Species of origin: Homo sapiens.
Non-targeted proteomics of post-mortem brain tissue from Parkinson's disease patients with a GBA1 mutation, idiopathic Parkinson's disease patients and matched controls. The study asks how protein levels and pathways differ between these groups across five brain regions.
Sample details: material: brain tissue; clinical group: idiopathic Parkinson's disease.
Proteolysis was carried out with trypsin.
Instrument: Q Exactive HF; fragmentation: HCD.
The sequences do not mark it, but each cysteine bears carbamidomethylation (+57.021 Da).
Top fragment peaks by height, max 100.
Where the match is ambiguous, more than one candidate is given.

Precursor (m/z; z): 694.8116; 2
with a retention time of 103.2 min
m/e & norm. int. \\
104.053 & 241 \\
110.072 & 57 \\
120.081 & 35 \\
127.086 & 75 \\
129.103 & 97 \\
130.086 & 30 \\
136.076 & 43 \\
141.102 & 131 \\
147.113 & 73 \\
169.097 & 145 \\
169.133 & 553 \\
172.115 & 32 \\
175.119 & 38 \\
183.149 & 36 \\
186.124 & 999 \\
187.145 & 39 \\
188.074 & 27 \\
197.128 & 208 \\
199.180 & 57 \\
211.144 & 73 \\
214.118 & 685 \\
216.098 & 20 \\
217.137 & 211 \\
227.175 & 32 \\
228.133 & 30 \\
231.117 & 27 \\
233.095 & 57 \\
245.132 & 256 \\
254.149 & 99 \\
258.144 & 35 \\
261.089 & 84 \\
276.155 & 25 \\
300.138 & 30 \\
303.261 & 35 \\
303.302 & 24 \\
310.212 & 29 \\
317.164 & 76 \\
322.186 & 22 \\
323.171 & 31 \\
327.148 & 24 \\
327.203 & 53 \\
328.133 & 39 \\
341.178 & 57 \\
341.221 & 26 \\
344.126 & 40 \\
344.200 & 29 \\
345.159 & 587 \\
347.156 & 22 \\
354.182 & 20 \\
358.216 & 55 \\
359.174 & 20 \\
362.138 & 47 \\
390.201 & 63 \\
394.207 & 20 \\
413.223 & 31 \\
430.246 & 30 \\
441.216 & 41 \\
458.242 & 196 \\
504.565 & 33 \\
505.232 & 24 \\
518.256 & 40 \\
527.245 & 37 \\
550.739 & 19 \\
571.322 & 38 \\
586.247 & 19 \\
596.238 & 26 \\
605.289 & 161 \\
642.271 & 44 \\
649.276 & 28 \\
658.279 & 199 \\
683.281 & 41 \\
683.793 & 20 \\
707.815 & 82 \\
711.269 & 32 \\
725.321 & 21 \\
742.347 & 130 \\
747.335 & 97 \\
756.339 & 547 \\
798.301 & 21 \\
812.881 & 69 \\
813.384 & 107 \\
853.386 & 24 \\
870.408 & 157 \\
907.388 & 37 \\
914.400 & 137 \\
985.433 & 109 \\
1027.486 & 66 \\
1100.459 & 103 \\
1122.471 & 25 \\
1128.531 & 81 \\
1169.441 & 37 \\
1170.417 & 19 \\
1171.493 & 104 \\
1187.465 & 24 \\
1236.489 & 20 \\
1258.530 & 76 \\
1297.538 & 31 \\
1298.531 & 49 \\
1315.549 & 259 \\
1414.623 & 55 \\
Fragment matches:
175.119 y1 +R
322.186 y2 +F
914.400 y7
1027.486 y8 +L
1128.531 y9 +T
261.089 b2 +ME
362.138 b3 +T
344.126 b3-18
233.095 a2
104.053 immonium M
120.081 immonium F
136.076 immonium Y
Putative peptide: METLGENEYFR
Estimated confidence: 0.90
Theoretical neutral mass: 1387.6078 Da
Precursor error: +0.6 ppm
Bonds covered: 5 of 10
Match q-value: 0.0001
Observed mass: 1387.609 Da
Order taken from the database: M1-E2, G5-Y9
Another precursor seems to contribute: NVMLLPVGSADDGAHSQNEK [z=3] - y1 147.113, b2 214.118, y2 276.155, b3 345.159, y3 390.201, b4 458.242, y4 518.256, y5 605.289, y6 742.347, y7 813.384, y8 870.408, y9 985.433, y10 1100.459, y11 1171.493, y12 1258.530, y13 1315.549, y14 1414.623